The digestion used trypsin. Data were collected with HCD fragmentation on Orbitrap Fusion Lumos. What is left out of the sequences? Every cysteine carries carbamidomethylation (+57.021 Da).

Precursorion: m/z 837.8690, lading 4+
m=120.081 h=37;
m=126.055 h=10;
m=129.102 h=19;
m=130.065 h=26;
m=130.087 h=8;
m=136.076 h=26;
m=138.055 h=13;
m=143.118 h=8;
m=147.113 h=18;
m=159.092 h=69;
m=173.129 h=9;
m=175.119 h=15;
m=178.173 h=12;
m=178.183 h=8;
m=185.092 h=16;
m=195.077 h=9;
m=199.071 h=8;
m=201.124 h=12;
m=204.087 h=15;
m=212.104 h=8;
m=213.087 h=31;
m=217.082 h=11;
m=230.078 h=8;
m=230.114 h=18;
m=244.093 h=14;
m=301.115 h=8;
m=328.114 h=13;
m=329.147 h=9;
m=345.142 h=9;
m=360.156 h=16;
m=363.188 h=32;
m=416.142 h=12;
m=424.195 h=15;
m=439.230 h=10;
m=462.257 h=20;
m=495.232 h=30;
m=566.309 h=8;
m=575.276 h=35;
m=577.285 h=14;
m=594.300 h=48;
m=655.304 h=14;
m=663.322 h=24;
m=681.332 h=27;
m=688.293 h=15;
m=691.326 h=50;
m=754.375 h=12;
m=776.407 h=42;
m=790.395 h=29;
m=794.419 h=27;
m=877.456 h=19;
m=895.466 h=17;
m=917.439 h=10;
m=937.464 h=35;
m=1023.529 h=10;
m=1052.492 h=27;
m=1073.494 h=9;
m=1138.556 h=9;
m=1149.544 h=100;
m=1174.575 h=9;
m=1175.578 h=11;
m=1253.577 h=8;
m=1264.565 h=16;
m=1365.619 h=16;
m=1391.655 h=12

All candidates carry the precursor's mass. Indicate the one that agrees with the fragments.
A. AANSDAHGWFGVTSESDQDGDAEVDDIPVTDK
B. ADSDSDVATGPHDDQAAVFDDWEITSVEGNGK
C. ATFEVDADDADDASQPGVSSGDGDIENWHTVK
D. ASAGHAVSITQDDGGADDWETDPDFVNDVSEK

Select D (ASAGHAVSITQDDGGADDWETDPDFVNDVSEK).

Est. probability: 0.99
Explained peaks: {"120.081": "immonium F", "129.102": "y1-H2O", "130.087": "y1-NH3", "147.113": "y1", "159.092": "immonium W", "173.129": "int SI-CO", "185.092": "int DP-CO", "199.071": "int TD-H2O", "201.124": "int SI", "212.104": "b3-H2O", "213.087": "int DP", "217.082": "int TD", "230.078": "int ND", "230.114": "b3", "244.093": "int QD", "301.115": "int DGGA", "328.114": "int DPD", "329.147": "int VND", "345.142": "int TQD", "360.156": "int PDF", "363.188": "y3", "416.142": "int QDDG", "424.195": "b5", "439.230": "b10-H2O^2", "462.257": "y4", "495.232": "b6", "566.309": "a7", "575.276": "y10^2", "577.285": "y5", "594.300": "b7", "663.322": "b8-H2O", "681.332": "b8", "688.293": "int PDFVND", "691.326": "y6", "776.407": "b9-H2O", "790.395": "y7", "794.419": "b9", "877.456": "b10-H2O", "895.466": "b10", "937.464": "y8", "1023.529": "b11", "1052.492": "y9", "1138.556": "b12", "1149.544": "y10", "1253.577": "b13", "1264.565": "y11", "1365.619": "y12"}
Looks chimeric with: ITQHFSTEEFEDEYVTDYTR/3 at m/z 837.37, with y1 175.119, y5 655.304, y6 754.375, y7 917.439, b9 1073.494